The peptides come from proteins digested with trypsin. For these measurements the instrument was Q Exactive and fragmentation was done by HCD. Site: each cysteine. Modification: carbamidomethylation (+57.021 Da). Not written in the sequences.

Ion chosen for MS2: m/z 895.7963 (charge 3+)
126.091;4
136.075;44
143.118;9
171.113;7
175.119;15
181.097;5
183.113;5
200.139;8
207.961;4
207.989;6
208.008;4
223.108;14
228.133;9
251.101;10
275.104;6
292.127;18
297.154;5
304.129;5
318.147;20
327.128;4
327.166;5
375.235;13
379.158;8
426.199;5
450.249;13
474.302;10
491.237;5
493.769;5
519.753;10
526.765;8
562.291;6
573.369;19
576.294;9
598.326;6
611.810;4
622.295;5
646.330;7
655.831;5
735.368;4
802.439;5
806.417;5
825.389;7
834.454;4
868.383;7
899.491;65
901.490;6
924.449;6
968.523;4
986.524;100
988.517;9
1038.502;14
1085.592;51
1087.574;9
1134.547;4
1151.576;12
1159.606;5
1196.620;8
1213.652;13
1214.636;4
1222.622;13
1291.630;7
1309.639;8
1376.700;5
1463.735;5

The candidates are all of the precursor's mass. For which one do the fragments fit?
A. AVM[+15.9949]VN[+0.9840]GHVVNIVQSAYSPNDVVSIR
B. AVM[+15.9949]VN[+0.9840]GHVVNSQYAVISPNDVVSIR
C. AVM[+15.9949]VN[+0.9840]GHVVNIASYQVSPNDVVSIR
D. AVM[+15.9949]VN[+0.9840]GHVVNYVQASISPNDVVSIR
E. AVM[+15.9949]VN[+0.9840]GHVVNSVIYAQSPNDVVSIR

AVM[+15.9949]VN[+0.9840]GHVVNIASYQVSPNDVVSIR (C). b and y ion matches: 17 for A, 15 for B, 24 for C, 15 for D and 15 for E.

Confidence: 90%
Fragment matches: immonium Y 136.075 | a2 143.118 | b2 171.113 | y1 175.119 | internal-NI-CO 200.139 | internal-SY-CO 223.108 | internal-NI 228.133 | internal-SY 251.101 | internal-YQ 292.127 | b3 318.147 | internal-PND 327.128 | y3 375.235 | internal-SYQ 379.158 | internal-PNDV 426.199 | y8 2+ 450.249 | y4 474.302 | y9 2+ 493.769 | b10 2+ 519.753 | y5 573.369 | b11 2+ 576.294 | y11-H2O 2+ 598.326 | b12 2+ 611.810 | b13-H2O 2+ 646.330 | y7 802.439 | b8 825.389 | y8 899.491 | b9 924.449 | y9-H2O 968.523 | y9 986.524 | b10 1038.502 | y10 1085.592 | b11-NH3 1134.547 | b11 1151.576 | y11-NH3 1196.620 | y11 1213.652 | b12 1222.622 | b13-H2O 1291.630 | b13 1309.639 | y12 1376.700 | y13 1463.735